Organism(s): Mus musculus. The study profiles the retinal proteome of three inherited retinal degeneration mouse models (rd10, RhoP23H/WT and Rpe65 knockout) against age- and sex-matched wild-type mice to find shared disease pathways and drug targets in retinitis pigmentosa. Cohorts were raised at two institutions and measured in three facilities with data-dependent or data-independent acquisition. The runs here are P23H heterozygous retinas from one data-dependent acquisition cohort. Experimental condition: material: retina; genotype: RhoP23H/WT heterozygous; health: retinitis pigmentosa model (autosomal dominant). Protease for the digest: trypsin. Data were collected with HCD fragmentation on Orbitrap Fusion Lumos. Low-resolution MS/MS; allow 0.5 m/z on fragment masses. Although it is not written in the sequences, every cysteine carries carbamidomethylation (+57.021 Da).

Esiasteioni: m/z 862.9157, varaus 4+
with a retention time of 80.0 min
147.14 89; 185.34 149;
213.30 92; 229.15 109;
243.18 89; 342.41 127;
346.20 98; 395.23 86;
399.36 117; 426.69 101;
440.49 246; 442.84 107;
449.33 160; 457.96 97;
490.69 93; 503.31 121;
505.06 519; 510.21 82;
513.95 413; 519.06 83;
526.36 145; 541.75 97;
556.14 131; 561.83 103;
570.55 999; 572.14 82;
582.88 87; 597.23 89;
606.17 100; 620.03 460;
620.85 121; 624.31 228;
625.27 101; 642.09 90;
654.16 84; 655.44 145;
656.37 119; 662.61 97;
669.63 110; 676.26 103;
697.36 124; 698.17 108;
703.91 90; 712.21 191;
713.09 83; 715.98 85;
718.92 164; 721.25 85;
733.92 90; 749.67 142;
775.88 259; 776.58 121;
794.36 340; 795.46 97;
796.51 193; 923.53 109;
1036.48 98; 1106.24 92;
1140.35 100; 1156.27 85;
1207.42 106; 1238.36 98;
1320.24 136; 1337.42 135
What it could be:
1. NRAPEEVTELVLDNCLCVNGEIEGLNDTFK (near certain)
Modifications: only the fixed ones | Formula: C145H234N40O53S2 | Precursor error: +1.5 ppm | Matched intensity: 49% | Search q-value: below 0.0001 | Protein: Acidic leucine-rich nuclear phosphoprotein 32 family member E (Anp32e, P97822) | Taxon: Mus musculus | Observed mass: 3447.634 Da | Order taken from the database: N1-A3, P4-E6, L12-D13, N14-E21, G24-L25, T28-F29
Matched peaks:
- 147.14: y1
- 243.18: a2
- 342.41: b3
- 395.23: y3
- 449.33: b8^2+
- 505.06: b9-18^2+
- 510.21: y4
- 513.95: b9^2+
- 519.06: y9^2+
- 570.55: b10^2+
- 620.03: b11^2+
- 624.31: y5
- 625.27: y5 isotope
- 697.36: b6
- 733.92: b13^2+
- 794.36: y7
- 795.46: y7 isotope
- 796.51: b7
- 923.53: y8
- 1036.48: y9
- 1106.24: y19^2+
- 1207.42: b21^2+